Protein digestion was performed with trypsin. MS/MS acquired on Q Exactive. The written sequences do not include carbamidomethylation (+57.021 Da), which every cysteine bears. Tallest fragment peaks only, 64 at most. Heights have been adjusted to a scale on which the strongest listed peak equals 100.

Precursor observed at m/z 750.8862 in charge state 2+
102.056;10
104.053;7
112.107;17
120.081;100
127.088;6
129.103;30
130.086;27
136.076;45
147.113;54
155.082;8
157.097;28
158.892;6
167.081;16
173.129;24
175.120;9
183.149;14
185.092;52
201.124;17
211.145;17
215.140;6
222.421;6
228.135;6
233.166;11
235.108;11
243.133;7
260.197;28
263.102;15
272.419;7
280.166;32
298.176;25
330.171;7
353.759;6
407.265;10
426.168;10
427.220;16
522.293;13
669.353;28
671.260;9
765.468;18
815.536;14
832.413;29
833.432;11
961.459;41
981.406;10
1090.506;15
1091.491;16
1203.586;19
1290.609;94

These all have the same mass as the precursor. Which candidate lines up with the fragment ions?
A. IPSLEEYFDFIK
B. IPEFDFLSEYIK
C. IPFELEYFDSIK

A, sequence IPSLEEYFDFIK.

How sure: very strong
Peaks accounted for:
| m/z | ion |
|---|---|
| 102.056 | imm E |
| 120.081 | imm F |
| 129.103 | y1-H2O |
| 130.086 | y1-NH3 |
| 136.076 | imm Y |
| 147.113 | y1 |
| 157.097 | internal-PS-CO |
| 167.081 | internal-PS-H2O |
| 173.129 | internal-SL-CO |
| 183.149 | a2 |
| 185.092 | internal-PS |
| 201.124 | internal-SL |
| 211.145 | b2 |
| 215.140 | internal-LE-CO |
| 235.108 | internal-FD-CO |
| 243.133 | internal-LE |
| 260.197 | y2 |
| 263.102 | internal-FD |
| 280.166 | b3-H2O |
| 298.176 | b3 |
| 407.265 | y3 |
| 426.168 | internal-YFD |
| 427.220 | internal-PSLE |
| 522.293 | y4 |
| 669.353 | b6 |
| 832.413 | b7 |
| 961.459 | y7 |
| 1090.506 | y8 |
| 1203.586 | y9 |
| 1290.609 | y10 |